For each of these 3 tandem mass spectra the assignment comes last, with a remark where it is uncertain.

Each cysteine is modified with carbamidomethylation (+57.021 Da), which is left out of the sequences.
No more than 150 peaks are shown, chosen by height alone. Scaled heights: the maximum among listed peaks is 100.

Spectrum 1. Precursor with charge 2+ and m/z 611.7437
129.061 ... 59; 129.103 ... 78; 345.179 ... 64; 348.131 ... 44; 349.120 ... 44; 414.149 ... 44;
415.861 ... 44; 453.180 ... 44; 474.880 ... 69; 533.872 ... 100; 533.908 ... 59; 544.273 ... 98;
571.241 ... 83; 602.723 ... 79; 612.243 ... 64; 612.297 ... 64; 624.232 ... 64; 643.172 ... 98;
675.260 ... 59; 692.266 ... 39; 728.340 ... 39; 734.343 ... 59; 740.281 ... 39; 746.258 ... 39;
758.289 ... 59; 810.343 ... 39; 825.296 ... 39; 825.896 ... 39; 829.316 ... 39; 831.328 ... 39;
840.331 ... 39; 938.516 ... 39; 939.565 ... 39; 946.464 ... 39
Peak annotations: -
Sequence: unassigned

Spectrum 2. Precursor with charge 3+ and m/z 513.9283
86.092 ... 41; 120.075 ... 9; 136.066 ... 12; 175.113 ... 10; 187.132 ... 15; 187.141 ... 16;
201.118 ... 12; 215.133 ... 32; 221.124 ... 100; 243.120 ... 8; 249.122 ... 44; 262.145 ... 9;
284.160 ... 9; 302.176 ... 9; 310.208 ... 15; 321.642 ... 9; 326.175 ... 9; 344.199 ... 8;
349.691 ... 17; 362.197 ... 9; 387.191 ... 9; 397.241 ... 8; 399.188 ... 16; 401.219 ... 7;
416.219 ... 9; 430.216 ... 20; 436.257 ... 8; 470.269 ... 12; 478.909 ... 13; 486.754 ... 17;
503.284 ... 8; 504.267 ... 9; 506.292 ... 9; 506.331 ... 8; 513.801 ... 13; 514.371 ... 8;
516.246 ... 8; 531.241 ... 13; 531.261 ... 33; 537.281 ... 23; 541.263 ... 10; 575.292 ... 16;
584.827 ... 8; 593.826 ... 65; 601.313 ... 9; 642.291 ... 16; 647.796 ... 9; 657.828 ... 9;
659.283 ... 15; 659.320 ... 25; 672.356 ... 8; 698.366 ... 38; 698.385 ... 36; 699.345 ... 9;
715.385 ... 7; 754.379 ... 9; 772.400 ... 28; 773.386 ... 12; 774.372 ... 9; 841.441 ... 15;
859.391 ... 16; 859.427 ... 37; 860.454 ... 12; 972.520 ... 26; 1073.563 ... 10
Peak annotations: -
Sequence: unidentified

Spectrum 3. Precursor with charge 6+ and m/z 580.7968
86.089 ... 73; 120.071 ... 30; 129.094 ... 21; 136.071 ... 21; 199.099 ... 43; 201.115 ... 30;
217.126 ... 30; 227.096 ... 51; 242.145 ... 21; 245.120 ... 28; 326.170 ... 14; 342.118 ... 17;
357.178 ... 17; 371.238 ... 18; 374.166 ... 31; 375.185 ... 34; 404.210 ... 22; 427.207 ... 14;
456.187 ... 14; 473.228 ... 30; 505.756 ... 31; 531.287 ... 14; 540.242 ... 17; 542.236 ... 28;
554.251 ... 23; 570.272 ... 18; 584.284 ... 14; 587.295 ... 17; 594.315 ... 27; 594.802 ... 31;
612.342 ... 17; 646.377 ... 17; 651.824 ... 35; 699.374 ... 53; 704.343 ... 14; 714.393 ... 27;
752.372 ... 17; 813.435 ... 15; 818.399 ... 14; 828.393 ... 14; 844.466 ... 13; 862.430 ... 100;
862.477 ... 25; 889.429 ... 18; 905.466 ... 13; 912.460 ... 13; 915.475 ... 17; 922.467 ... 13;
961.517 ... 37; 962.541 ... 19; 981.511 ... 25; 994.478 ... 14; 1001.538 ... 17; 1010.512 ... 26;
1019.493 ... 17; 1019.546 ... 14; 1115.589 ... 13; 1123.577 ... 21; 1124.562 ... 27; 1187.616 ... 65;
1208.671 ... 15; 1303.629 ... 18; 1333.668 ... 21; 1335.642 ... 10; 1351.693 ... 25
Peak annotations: -
Sequence: no reliable match

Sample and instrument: The sample was prepared from Homo sapiens. Deep one-shot shotgun proteome profiling of a human induced pluripotent stem cell line using a two-meter monolithic silica C18 capillary column without prefractionation. Measurements were done in triplicate to build a customized protein database; there are no experimental groups. Protease: trypsin. Measurements were performed with TripleTOF 5600 as the instrument.